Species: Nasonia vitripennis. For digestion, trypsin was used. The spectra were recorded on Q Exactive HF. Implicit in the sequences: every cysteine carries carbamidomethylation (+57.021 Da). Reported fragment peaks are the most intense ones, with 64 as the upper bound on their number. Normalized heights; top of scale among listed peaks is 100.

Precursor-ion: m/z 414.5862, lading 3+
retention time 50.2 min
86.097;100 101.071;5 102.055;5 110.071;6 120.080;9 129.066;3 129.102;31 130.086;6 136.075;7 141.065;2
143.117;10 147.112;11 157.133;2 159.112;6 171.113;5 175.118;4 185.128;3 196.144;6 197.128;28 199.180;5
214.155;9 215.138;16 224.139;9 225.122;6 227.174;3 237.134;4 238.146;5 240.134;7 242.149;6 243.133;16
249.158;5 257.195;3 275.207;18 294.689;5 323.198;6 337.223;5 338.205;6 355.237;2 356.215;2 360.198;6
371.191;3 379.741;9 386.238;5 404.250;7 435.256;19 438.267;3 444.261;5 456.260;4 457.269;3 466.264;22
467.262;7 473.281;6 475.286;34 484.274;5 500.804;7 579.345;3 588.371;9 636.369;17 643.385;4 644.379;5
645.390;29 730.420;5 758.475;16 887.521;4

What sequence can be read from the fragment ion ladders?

Since the precursor at m/z 414.5862 has charge 3+, its neutral mass is 1240.737 Da.

y ladder from the C-terminus, baseline water + proton = 19.018:
y1 147.112: +128.094 = K
y2 275.207: +128.095 = K
y3 404.250: +129.043 = E
y4 475.286: +71.036 = A
y5 588.371: +113.085 = L/I
y6 645.390: +57.019 = G
y7 758.475: +113.085 = L/I
y8 887.521: +129.046 = E
What remains between the final y ion and the whole peptide (MH+)? 354.22 = an open gap

b series, N-terminal end first, starting from the mass of a proton (1.007):
b2 242.149: +241.142 = possibly L/I + Q (order not shown)
b3 355.237: +113.088 = L/I
b4 484.274: +129.037 = E

Partial sequence: [241.142 Da]LELGLAEKK. L = Leu or Ile.

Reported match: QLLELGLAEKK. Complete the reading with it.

241.142 Da is QL, whose residues add up to 241.143.
Total: 1240.739 Da calculated, 1240.737 Da from the precursor.

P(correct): 99%
Fragment ions: 86.097 [Imm-L/I] | 101.071 [a1+] | 102.055 [Imm-E] | 129.102 [y1-H2O+] | 130.086 [y1-NH3+] | 143.117 [LG-CO internal] | 147.112 [y1+] | 157.133 [LA-CO internal] | 171.113 [LG internal] | 185.128 [LA internal] | 199.180 [LL-CO internal] | 214.155 [a2+] | 215.138 [LE-CO internal] | 224.139 [b2-H2O+] | 225.122 [b2-NH3+] | 227.174 [LL internal] | 238.146 [y4++] | 242.149 [b2+] | 243.133 [LE internal] | 257.195 [y2-H2O+] | 275.207 [y2+] | 294.689 [y5++] | 323.198 [y6++] | 337.223 [b3-H2O+] | 338.205 [b3-NH3+] | 355.237 [b3+] | 356.215 [LLE internal] | 371.191 [GLAE internal] | 379.741 [y7++] | 386.238 [y3-H2O+] | 404.250 [y3+] | 435.256 [y8-H2O++] | 444.261 [y8++] | 466.264 [b4-H2O+] | 475.286 [y4+] | 484.274 [b4+] | 500.804 [y9++] | 579.345 [b5-H2O+] | 588.371 [y5+] | 636.369 [b6-H2O+] | 645.390 [y6+] | 758.475 [y7+] | 887.521 [y8+]